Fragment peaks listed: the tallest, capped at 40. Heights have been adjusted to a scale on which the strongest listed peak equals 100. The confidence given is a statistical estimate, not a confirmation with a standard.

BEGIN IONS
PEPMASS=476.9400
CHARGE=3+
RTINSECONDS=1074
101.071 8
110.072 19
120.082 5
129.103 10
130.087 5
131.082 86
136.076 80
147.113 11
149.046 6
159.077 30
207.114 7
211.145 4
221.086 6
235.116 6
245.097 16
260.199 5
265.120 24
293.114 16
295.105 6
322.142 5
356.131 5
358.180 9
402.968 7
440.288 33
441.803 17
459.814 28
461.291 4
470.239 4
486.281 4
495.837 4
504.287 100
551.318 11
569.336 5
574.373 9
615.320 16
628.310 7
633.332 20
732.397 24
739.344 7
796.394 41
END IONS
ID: HPLLLVQSAHGEK
Assignment confidence: 0.90
Mods: none | Elemental formula: C64H105N19O18 | Intensity explained: 16% | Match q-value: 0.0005 | Protein match: Ribonuclease Z (TRZ1, P36159) | Protein positions: 16-28 | Measured neutral mass: 1427.798 Da | Order taken from the database: H1-P2, V6-Q7, S8-A9, H10-E12
Fragment ions:
ion	m/z
b12-NH3++	633.332
imm(H)	110.072
y1	147.113
y1-H2O	129.103
b5	574.373
imm(Q)	101.071
y7-NH3	739.344
y6	628.310
b2	235.116
y1-NH3	130.087
y4	470.239
b4	461.291

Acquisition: The sample material stems from Saccharomyces cerevisiae. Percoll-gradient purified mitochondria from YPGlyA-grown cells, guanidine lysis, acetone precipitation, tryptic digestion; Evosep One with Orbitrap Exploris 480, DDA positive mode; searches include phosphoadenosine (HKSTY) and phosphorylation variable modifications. Sample conditions: material: mitochondria; genotype: wild type; method: Orbitrap Exploris 480, DDA positive mode. The enzyme used for digestion was trypsin. Fragmentation method: HCD.